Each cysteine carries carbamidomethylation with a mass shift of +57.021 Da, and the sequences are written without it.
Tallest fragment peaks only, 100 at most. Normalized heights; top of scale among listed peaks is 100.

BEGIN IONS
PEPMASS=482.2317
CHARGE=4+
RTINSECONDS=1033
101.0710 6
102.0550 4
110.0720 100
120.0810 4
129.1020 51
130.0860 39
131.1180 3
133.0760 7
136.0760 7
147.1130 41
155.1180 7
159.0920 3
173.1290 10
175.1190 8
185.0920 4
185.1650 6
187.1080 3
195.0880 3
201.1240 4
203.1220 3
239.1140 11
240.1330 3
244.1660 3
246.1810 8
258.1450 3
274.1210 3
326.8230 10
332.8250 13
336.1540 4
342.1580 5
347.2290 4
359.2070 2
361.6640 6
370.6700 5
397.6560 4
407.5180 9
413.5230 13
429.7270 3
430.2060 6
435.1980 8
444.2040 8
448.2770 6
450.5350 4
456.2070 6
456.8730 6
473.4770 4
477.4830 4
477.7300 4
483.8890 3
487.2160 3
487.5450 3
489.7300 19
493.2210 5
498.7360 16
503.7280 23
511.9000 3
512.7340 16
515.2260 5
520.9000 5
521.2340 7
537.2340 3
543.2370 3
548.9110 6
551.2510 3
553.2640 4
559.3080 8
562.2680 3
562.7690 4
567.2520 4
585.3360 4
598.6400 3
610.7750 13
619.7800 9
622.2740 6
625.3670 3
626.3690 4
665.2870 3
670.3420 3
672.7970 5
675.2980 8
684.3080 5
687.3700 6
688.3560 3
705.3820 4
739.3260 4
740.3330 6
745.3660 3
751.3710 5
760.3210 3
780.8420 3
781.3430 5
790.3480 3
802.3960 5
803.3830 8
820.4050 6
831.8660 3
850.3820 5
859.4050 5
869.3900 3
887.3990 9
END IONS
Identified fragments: y1 147.1130, y2 246.1810, y3 347.2290, y4 448.2770, y5 559.3080, y6 688.3560, y7 803.3830, b2 239.1140, b6 740.3330, b6 2+ 370.6700, b7 887.3990, b7 2+ 444.2040, b8 2+ 512.7340, b8 3+ 342.1580, b9 2+ 562.2680, b10 2+ 619.7800, b10 3+ 413.5230, b11 2+ 684.3080, b13 2+ 790.3480, y1-H2O 129.1020, y1-NH3 130.0860, y6-H2O 670.3420, b6-H2O 2+ 361.6640, b7-H2O 869.3900, b7-H2O 2+ 435.1980, b8-H2O 2+ 503.7280, b9-H2O 2+ 553.2640, b10-H2O 2+ 610.7750, b11-H2O 2+ 675.2980, b13-H2O 2+ 781.3430, b14-H2O 2+ 831.8660, a7 859.4050, parent-H2O 4+ 477.7300, internal-TV-CO 173.1290, internal-TV 201.1240, imm. E 102.0550, imm. H 110.0720, imm. F 120.0810, b9 2+ isotope 562.7690
Assignment: HTTERDFHVDEQ(-nh3)TTVK (confidence 0.90)
PTMs: ammonia loss on Q12 | Share of listed intensity explained: 61% | From protein: Alpha-1-antiproteinase (SERPINA1, P34955) | Observed mass: 1924.898 Da

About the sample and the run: Organisms in this study: Homo sapiens and Mycobacterium tuberculosis H37Rv. The proteins were cleaved with trypsin. For these measurements the instrument was Q Exactive HF-X.